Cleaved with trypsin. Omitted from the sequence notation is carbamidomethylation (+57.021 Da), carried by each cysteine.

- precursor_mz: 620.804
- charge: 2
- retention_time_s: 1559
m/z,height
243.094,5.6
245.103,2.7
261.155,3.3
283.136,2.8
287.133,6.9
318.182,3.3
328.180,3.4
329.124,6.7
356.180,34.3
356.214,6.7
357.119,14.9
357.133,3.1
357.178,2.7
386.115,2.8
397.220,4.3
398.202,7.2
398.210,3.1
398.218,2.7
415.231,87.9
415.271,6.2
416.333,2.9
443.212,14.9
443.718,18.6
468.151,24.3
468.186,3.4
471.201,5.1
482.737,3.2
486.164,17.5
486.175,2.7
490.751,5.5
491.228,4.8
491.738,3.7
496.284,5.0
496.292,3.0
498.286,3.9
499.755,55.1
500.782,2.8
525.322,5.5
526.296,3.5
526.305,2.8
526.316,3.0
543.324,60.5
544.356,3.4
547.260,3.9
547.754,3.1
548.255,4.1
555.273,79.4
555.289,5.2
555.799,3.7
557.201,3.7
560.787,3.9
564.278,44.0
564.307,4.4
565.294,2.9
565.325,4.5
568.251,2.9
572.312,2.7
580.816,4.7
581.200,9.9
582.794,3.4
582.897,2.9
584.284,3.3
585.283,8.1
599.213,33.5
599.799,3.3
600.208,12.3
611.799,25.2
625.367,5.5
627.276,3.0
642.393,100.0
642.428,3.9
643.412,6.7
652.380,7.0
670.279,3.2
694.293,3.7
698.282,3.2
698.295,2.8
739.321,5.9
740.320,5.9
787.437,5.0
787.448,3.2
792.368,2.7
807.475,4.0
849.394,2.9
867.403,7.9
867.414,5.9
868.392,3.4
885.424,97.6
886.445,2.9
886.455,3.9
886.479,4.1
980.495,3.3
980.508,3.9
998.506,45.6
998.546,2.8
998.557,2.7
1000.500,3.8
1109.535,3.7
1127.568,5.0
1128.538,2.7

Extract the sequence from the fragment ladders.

The precursor at m/z 620.804, charge 2+, has a neutral mass of 1239.593 Da.

With water plus a proton (19.018) as the starting point, the y ladder from the C-terminus reads:
y2 261.155: +242.137 = a gap, perhaps E + L/I, or K + N
y3 318.182: +57.027 = G
y4 415.231: +97.049 = P
y5 543.324: +128.093 = K
y6 642.393: +99.069 = V
y7 885.424: +243.031 = Y(+79.97)
y8 998.506: +113.082 = L/I
y9 1127.568: +129.062 = E
From the end of the y ladder to the whole peptide (MH+): 113.03 = A with the terminal +42.01

b ions, from the N-terminus, starting at a proton (1.007):
b2 243.094: +242.087 = a gap, perhaps N + Q
b3 356.180: +113.086 = L/I
b4 599.213: +243.033 = Y(+79.97)
b5 698.282: +99.069 = V

Partial sequence: (ac)-AELY(ph)VKPG(242.137 Da). I and L are not distinguished.

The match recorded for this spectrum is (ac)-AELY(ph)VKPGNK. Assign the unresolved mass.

Gap 242.137 -> NK (242.138)
Calculated mass 1239.590 Da; observed 1239.593 Da.

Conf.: very strong
Ions assigned: b_2 243.09 | y_2 261.16 | y_3 318.18 | a_3 328.18 | internal-LY(ph)-28 329.12 | b_3 356.18 | internal-LY(ph) 357.12 | y_4-18 397.22 | y_4-17 398.20 | y_4 415.23 | y_7^2 443.21 | internal-ELY(ph)-18 468.15 | internal-Y(ph)VK 471.20 | internal-ELY(ph) 486.16 | y_8^2 499.76 | y_5-17 526.30 | y_5 543.32 | b_9^2 547.75 | b_9^2+i 548.26 | y_9-18^2 555.27 | y_9^2 564.28 | internal-Y(ph)VKP 568.25 | b_4-18 581.20 | internal-LY(ph)VK 584.28 | b_4 599.21 | parent-18^2 611.80 | y_6-17 625.37 | y_6 642.39 | b_5 698.28 | y_7-17 868.39 | y_7 885.42 | y_8 998.51 | y_9-18 1109.54 | y_9 1127.57